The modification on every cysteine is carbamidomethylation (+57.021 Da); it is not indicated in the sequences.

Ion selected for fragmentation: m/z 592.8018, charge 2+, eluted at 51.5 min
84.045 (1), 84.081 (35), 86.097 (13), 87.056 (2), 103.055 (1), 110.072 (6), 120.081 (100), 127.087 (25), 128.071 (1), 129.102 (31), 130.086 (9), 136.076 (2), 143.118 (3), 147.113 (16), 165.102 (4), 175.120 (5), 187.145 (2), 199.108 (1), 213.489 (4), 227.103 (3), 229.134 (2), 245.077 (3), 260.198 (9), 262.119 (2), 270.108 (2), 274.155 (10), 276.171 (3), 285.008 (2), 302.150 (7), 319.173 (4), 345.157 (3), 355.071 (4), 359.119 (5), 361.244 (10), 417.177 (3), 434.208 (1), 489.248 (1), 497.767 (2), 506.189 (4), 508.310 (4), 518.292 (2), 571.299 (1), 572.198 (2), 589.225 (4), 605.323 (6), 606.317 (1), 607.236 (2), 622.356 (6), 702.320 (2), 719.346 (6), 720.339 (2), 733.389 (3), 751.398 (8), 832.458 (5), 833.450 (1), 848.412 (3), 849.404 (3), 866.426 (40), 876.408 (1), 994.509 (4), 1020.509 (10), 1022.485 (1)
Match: none found
Observed mass: 1183.589 Da

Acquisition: This sample is of Dreissena polymorpha origin. The proteins underwent trypsin digestion. Acquisition instrument: Q Exactive.